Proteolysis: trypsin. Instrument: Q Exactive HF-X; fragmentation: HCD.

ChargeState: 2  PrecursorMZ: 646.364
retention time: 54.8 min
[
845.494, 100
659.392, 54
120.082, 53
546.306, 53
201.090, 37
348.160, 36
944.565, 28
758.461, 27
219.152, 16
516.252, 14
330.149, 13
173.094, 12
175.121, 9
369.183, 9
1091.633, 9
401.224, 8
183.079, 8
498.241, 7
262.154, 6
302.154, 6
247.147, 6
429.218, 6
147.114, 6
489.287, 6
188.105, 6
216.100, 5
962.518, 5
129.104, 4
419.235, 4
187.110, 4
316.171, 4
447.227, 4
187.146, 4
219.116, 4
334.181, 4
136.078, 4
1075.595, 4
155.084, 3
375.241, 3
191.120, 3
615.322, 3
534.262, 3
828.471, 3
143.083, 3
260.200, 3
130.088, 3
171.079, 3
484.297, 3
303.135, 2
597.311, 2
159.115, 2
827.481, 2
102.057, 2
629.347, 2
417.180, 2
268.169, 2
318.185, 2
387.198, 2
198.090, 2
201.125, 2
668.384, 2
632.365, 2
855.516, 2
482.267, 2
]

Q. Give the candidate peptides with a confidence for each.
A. EAFVSVLGNISR
Confidence: 99%

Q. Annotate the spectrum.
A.
175.121	y1
262.154	y2
375.241	y3
489.287	y4
546.306	y5
659.392	y6
758.461	y7
845.494	y8
944.565	y9
1091.633	y10
201.090	b2
348.160	b3
447.227	b4
534.262	b5
827.481	y8-H2O
828.471	y8-NH3
183.079	b2-H2O
330.149	b3-H2O
429.218	b4-H2O
516.252	b5-H2O
615.322	b6-H2O
102.057	a1
173.094	a2
419.235	a4
159.115	int. VS-CO
187.110	int. VS
191.120	int. AF-CO
201.125	int. IS
219.116	int. AF
219.152	int. FV-CO
247.147	int. FV
316.171	int. FVS-H2O
318.185	int. AFV
334.181	int. FVS
120.082	immonium F

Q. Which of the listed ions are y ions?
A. y1, y2, y3, y4, y5, y6, y7, y8, y9 and y10.

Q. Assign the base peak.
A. The ion at m/z 845.494 is y8, corresponding to the last 8 residues (SVLGNISR), charge 1+.

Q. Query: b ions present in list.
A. b2, b3, b4 and b5.

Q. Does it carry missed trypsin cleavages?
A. The peptide contains none.